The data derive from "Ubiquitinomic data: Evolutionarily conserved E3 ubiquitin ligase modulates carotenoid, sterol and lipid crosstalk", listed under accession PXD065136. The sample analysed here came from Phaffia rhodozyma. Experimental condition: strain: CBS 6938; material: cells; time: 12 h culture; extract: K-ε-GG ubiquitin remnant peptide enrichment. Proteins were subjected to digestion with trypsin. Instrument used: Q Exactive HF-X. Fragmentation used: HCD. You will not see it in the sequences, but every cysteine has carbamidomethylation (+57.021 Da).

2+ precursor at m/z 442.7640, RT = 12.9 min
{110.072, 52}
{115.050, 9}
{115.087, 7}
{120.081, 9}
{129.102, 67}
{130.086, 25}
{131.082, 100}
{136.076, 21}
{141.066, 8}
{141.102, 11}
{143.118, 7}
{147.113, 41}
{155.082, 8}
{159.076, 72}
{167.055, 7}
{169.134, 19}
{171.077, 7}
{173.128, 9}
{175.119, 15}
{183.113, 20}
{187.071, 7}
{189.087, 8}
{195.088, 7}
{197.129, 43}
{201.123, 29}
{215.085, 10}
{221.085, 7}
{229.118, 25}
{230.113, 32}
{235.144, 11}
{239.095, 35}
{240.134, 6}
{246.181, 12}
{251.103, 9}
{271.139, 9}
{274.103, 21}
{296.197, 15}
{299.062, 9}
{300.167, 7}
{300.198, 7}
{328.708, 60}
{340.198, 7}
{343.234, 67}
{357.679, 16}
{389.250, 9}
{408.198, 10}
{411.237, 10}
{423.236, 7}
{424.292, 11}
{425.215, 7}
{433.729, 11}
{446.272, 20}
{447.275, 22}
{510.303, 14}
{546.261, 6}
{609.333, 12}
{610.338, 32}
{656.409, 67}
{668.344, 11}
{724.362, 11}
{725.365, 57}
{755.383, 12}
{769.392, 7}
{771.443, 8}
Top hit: LDPK(gg)AVK 70%; alternatively IDPK(gg)AVK 25%
I/L variants: identical fragment masses.
Assigned peaks (top candidate): 129.102 -> y1-H2O | 130.086 -> y1-NH3 | 147.113 -> y1 | 201.123 -> a2 | 229.118 -> b2 | 246.181 -> y2 | 328.708 -> y5++ | 411.237 -> internal PK(gg)A | 510.303 -> internal PK(gg)AV | 656.409 -> y5 | 771.443 -> y6